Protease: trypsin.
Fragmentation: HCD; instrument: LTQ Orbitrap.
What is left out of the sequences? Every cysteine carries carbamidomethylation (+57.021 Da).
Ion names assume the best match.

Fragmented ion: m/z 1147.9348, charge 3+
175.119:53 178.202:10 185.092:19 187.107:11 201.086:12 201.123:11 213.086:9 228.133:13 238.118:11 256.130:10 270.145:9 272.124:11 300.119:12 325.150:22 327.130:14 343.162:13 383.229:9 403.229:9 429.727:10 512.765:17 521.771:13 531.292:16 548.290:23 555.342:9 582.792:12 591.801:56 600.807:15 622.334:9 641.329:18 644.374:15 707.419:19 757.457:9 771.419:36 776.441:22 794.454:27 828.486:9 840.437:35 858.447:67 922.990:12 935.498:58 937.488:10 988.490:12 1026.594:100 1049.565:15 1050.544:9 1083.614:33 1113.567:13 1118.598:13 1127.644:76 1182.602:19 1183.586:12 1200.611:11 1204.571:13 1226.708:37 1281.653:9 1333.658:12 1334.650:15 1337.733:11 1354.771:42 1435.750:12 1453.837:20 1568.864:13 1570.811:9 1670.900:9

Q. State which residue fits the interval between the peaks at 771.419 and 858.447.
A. Observed difference: 87.028. Matching residue: serine (S). Residue mass: 87.032.

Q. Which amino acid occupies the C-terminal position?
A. It is arginine (R).

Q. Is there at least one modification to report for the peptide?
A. Yes, it is modified: a deuterated dimethyl label on the N-terminus, oxidation on M1 and a deuterated dimethyl label on K2.

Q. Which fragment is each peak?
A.
mz,ion
175.119,y1+
185.092,int. SP
187.107,int. SV
201.086,int. AE
201.123,int. VT
228.133,int. VQ
238.118,int. PSA-H2O
256.130,int. PSA
270.145,int. PTA
272.124,int. SPS
343.162,int. DVQ
383.229,int. PTAL
403.229,y3+
429.727,b8++
512.765,b10-H2O++
521.771,b10++
531.292,y4+
548.290,b11-H2O++
555.342,b5+
591.801,b12-H2O++
600.807,b12++
641.329,b13-H2O++
644.374,y5+
707.419,b7-CH4SO+
757.457,y6+
771.419,b7+
794.454,b8-CH4SO+
828.486,y7+
840.437,b8-H2O+
858.447,b8+
937.488,b9-H2O+
1026.594,y9+
1113.567,b11+
1127.644,y10+
1182.602,b12-H2O+
1183.586,b12-NH3+
1200.611,b12+
1226.708,y11+
1281.653,b13-H2O+
1334.650,b27-NH3++
1337.733,y12-NH3+
1354.771,y12+
1435.750,b15-CH4SO+
1453.837,y13+
1568.864,y14+

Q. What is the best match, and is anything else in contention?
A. (+32.06)-M(+15.99)K(+32.06)GSASESPSASVAEATTTDVQVTPTALLQLDR [90%]